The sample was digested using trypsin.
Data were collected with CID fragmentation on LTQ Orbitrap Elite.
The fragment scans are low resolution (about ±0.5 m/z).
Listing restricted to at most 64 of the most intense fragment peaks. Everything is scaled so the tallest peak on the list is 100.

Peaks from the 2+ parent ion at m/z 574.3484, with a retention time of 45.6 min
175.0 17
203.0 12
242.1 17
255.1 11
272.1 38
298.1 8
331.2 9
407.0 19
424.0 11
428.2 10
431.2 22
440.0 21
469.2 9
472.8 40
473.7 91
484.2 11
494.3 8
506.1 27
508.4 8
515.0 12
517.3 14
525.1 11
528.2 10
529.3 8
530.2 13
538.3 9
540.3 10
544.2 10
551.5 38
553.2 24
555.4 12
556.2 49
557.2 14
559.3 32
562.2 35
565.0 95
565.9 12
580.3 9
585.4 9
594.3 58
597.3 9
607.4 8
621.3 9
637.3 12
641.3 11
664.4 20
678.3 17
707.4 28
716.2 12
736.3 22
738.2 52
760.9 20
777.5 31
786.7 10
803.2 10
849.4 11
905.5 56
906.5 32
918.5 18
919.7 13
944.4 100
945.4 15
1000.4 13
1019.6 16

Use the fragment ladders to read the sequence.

The precursor has m/z 574.3484 and charge 2+, which gives a neutral mass of 1146.682 Da.

y series, read from the C-terminus, beginning at water plus a proton (19.018):
y1 175.0: +156.0 = R
y(n) 494.3: +319.3 = tentatively R + Y, order unknown
y(n) 551.5: +57.2 = G
y(n) 664.4: +112.9 = L/I
y(n) 777.5: +113.1 = L/I
y(n) 1019.6: +242.1 = tentatively E + L/I, or K/Q + N, order unknown
From the final y ion to the full peptide (MH+): 128.1 = K/Q

b series, read from the N-terminus, starting from a proton (1.007):
b2 242.1: +241.1 = tentatively K/Q + L/I, order unknown
b4 484.2: +242.1 = tentatively E + L/I, or K/Q + N, order unknown
b5 597.3: +113.1 = L/I

The complement of y 1019.6 lies 113.0 from b 242.1: L/I
The complement of y 777.5 lies 129.1 from b 242.1: E

So far the sequence reads (K/Q)LELLG[gap 319.3]R, with masses in place of the unread parts. Each L may be isoleucine.

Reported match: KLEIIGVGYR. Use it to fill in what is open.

319.3 = VGY (calculated 319.153)
The whole peptide comes to 1146.676 Da, against 1146.682 measured.

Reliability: high
Fragment annotation:
y1: 175.0
y4: 494.3
y5: 551.5
y6: 664.4
y7: 777.5
y9: 1019.6
b2: 242.1
b4: 484.2
b5: 597.3
b5-NH3: 580.3
b6-NH3: 637.3
precursor-H2O++: 565.0